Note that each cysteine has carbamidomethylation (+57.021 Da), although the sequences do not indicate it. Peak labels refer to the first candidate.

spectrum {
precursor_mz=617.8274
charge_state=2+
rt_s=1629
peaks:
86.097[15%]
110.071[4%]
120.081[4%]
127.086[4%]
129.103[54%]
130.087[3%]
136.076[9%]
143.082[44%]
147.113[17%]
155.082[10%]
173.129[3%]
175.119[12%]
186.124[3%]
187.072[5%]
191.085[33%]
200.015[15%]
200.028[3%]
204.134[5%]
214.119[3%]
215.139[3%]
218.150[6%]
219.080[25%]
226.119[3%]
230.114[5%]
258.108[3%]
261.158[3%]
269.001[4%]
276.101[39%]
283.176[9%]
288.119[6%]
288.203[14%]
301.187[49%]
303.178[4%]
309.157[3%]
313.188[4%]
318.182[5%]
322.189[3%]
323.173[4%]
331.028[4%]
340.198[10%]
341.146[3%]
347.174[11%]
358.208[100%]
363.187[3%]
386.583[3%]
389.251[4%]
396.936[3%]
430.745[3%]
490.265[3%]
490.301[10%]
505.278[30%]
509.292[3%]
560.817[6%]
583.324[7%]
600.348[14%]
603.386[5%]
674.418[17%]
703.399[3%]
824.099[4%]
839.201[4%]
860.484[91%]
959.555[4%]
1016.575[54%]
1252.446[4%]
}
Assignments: 860.484 y8, 129.103 y1-H2O, 1016.575 y10, 276.101 b3, 191.085 a2, 219.080 b2, 674.418 y6, 147.113 y1, 86.097 L/I immonium, 490.301 y4, 603.386 y5, 959.555 y9, 389.251 y3, 214.119 int. GVG, 430.745 y8++, 130.087 y1-NH3, 258.108 int. GEA
Putative peptide: SMGVGEALTNKK, probability 99%
Modified residues: none
Theoretical neutral mass: 1233.6387 Da
Backbone bonds with an ion: 8 of 11
Measured neutral mass: 1233.640 Da
Order taken from the database: S1-M2, G5-E6, N10-K11

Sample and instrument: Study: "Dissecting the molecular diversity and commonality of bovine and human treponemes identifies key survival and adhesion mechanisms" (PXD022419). Recorded for this sample: organism: Treponema phagedenis; material: cell pellet. Protease: trypsin. Analysis was carried out on Q Exactive.